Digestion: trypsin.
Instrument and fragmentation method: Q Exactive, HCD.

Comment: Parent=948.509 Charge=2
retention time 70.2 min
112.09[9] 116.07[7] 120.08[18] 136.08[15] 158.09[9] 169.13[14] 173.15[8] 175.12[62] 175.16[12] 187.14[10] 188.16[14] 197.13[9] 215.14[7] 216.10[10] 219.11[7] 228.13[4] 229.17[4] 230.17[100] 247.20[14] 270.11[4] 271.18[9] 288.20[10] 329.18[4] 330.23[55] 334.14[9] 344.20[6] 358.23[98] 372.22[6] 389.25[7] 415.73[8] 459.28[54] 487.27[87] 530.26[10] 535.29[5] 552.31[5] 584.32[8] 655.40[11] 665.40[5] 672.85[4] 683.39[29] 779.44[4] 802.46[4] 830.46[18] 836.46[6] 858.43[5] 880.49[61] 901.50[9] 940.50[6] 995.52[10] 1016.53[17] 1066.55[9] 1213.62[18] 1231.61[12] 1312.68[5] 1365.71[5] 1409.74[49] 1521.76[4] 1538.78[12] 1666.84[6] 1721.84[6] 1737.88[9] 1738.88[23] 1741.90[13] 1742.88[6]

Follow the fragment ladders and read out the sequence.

Precursor m/z = 948.509, charge = 2+, neutral mass = 1895.003 Da.

The y ions, taken from the C-terminus, build up from water plus a proton (19.018):
y1 175.12: +156.10 = R
y2 288.20: +113.08 = L/I
y3 389.25: +101.05 = T
y4 552.31: +163.06 = Y
y5 665.40: +113.09 = L/I
y6 779.44: +114.04 = N
y7 880.49: +101.05 = T
y8 995.52: +115.03 = D
y9 1066.55: +71.03 = A
y10 1213.62: +147.07 = F
y11 1312.68: +99.06 = V
y12 1409.74: +97.06 = P
y13 1538.78: +129.04 = E
Final y -> MH+: 357.23 = Q with the terminal +229.16

Reading from the N-terminal end, the b series starts at a proton (1.007):
b1 358.23: +357.22 = Q with the terminal +229.16
b2 487.27: +129.04 = E
b3 584.32: +97.05 = P
b4 683.39: +99.07 = V
b5 830.46: +147.07 = F
b6 901.50: +71.04 = A
b7 1016.53: +115.03 = D
b9 1231.61: +215.08 = perhaps N + T, or Q + S (order unknown)

The sequence assigned to this spectrum is [+229.1629]-QEPVFADTNLYTLR, and its computed mass is 1894.999 Da. The ladders do not distinguish L from I.

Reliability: 99%
Peak identities:
230.17	tag ion
358.23	b1
487.27	b2
175.12	y1
880.49	y7
330.23	a1
459.28	a2
1409.74	y12
683.39	b4
830.46	b5
120.08	imm F
1213.62	y10
1016.53	b7
136.08	imm Y
169.13	int(PV-CO)
1538.78	y13
1231.61	b9
655.40	a4
995.52	y8
216.10	int(TN)
187.14	int(TL-CO)
288.20	y2
530.26	int(PVFAD)
112.09	imm R-NH3
901.50	b6
197.13	int(PV)
158.09	y1-NH3
334.14	int(FAD)
271.18	y2-NH3
1066.55	y9
584.32	b3
215.14	int(TL)
219.11	int(FA)
389.25	y3
344.20	int(PVF)
372.22	y3-NH3
552.31	y4
665.40	y5
535.29	y4-NH3
1312.68	y11
228.13	int(NL)
329.18	int(TNL)
802.46	a5
779.44	y6
1521.76	y13-NH3